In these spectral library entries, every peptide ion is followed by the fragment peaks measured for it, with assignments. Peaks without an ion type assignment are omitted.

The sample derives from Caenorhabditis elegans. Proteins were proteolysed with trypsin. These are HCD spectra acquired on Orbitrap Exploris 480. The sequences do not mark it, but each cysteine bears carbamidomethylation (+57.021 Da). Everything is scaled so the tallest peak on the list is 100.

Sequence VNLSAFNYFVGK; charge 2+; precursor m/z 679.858
120.081	24	immonium F
129.102	29	y1-18
130.085	14	y1-17
136.075	14	immonium Y
147.112	20	y1
186.124	12	a2
197.091	14	b2-17
201.124	10	internal LS
204.133	22	y2
214.118	100	b2
303.202	12	y3
874.435	21	y7
945.480	27	y8
1032.516	48	y9
1145.598	20	y10
Assignment confidence: 99%

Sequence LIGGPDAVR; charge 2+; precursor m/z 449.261
175.118	10	y1
199.180	53	a2
227.174	7	b2
345.223	7	y3
557.305	4	y5
614.324	6	y6
671.343	100	y7
784.426	5	y8
Assignment confidence: 99%

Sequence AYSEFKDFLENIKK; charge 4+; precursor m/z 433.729
120.080	32	immonium F
129.102	51	y1-18
130.085	10	y1-17
136.075	100	immonium Y
147.112	17	y1
207.112	46	a2
235.107	10	b2
275.208	7	y2
388.286	6	y3
502.328	9	y4
567.832	8	y9^2
613.364	5	y5-18
631.371	16	y5
641.363	13	y10^2
1006.566	14	y8
Assignment confidence: 99%